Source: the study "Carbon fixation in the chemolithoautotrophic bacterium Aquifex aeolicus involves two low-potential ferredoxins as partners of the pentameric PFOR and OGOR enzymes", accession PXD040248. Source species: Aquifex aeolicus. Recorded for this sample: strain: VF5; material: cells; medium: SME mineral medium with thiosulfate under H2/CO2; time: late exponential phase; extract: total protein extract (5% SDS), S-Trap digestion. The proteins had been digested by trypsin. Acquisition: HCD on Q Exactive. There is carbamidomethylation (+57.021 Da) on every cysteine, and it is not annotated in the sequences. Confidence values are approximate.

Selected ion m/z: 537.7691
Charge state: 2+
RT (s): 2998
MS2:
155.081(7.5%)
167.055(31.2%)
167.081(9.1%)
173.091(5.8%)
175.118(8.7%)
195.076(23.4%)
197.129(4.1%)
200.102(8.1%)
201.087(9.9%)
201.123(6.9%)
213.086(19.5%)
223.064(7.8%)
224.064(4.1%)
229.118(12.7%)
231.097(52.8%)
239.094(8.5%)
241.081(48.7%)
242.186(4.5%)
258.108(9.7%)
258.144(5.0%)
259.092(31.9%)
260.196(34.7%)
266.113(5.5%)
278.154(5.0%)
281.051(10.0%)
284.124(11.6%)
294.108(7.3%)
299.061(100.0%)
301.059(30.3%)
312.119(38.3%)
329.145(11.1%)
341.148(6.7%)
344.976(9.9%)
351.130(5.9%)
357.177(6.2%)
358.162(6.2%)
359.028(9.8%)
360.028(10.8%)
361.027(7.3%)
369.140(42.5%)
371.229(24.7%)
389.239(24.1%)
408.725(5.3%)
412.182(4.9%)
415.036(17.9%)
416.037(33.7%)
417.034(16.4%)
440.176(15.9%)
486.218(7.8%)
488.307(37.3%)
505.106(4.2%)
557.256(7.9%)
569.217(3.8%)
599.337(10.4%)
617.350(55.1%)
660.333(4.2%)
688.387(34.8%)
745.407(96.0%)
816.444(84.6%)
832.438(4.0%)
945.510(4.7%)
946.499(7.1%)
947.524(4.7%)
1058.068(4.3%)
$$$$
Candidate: EEAGAEVELK
Estimated probability: 99%
Modified residues: none | Molecular formula: C45H75N11O19 | Measured neutral mass: 1073.524 Da | Specificity: one end was not made by the enzyme | Residues whose order the peaks leave open: L9-K10
Ions assigned: 173.091 EA-CO internal, 200.102 AGA internal, 201.087 EA internal, 201.123 EV-CO internal, 229.118 EV internal, 231.097 a_2, 241.081 b_2-H2O, 242.186 y_2-H2O, 258.108 EAG internal, 259.092 b_2, 260.196 y_2, 312.119 b_3-H2O, 329.145 EAGA internal, 357.177 GAEV internal, 358.162 EVE internal, 369.140 b_4-H2O, 371.229 y_3-H2O, 389.239 y_3, 408.725 y_8++, 440.176 b_5-H2O, 488.307 y_4, 569.217 b_6-H2O, 599.337 y_5-H2O, 617.350 y_5, 688.387 y_6, 745.407 y_7, 816.444 y_8